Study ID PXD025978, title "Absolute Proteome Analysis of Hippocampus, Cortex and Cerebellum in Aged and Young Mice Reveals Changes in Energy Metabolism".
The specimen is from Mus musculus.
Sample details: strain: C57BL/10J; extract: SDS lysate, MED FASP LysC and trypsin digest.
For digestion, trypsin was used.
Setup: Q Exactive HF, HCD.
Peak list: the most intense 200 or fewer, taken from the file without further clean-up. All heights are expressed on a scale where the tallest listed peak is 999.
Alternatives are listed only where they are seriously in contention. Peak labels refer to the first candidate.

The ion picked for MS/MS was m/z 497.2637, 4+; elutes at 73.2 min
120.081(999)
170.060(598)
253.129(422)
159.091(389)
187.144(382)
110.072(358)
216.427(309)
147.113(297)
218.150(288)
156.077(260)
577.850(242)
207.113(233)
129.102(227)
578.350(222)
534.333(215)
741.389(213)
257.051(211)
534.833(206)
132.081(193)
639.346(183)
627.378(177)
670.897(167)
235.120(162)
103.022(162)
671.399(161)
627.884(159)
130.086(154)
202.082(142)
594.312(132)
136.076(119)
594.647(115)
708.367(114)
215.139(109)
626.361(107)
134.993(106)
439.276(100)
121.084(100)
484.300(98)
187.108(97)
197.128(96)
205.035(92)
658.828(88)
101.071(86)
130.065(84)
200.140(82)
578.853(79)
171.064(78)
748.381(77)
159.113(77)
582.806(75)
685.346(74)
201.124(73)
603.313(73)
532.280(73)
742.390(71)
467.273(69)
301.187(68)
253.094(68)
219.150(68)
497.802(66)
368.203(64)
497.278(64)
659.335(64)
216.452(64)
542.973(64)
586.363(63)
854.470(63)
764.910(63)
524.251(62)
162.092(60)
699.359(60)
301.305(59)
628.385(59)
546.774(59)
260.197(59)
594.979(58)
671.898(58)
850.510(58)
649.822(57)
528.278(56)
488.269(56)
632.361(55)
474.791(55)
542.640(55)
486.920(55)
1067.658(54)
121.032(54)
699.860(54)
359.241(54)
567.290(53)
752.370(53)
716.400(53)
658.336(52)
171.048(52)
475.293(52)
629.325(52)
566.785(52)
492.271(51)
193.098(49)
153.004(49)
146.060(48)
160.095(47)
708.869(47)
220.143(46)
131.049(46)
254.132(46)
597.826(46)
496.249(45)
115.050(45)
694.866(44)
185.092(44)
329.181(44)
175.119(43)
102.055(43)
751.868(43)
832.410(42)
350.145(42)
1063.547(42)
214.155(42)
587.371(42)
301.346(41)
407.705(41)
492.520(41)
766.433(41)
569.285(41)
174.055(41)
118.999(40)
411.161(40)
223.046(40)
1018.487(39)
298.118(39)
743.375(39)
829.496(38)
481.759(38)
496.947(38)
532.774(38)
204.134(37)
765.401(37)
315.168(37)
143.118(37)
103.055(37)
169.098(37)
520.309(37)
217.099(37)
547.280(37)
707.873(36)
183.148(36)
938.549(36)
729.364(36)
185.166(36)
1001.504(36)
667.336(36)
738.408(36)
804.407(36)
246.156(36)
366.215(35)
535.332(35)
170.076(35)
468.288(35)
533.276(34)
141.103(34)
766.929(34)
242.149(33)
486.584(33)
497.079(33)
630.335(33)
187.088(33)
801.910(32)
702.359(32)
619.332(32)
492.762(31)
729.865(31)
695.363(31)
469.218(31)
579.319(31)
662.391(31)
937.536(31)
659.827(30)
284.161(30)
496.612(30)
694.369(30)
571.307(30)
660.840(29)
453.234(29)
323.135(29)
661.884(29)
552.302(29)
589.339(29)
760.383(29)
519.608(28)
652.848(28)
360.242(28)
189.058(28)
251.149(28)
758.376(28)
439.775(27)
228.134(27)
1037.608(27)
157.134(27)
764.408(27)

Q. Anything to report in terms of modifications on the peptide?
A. Yes. The peptide carries the following: dioxidation on W6.

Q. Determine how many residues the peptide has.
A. Number of residues: 18.

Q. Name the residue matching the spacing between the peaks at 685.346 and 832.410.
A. Measured gap 147.064 versus residue mass 147.068: a match to phenylalanine (F).

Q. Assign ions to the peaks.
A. {"110.072": "immonium H", "115.050": "b2", "120.081": "immonium F", "121.084": "immonium F iso1", "129.102": "y1-H2O", "130.086": "y1-NH3", "147.113": "y1", "159.091": "immonium W", "160.095": "immonium W iso1", "200.140": "y2-H2O", "201.124": "y2-NH3", "218.150": "y2", "315.168": "internal SNI", "368.203": "b4", "407.705": "b7-H2O++", "411.161": "internal DGTH", "439.276": "a5", "467.273": "b5", "468.288": "y4", "492.762": "p-H2O++++", "528.278": "y10++", "566.785": "b10++", "567.290": "b10++ iso1", "626.361": "y6", "667.336": "b6-H2O", "685.346": "b6", "741.389": "y7", "742.390": "y7 iso1", "751.868": "y13-NH3++", "752.370": "y13-NH3++ iso1", "760.383": "y13++", "832.410": "b7", "854.470": "y8"}

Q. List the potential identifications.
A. GGPRVW[Dioxidation]FVSNIDGTHIAK 90%

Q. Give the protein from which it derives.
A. Glucose-6-phosphate isomerase (Gpi, P06745), residues 177 to 194 (not unique: other genes encoding it, 1).

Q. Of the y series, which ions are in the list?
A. y1, y2, y4, y6, y7, y8, y10 and y13.

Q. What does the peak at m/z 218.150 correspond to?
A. Identity of m/z 218.150: y2 - the last 2 residues (AK), charge 1+.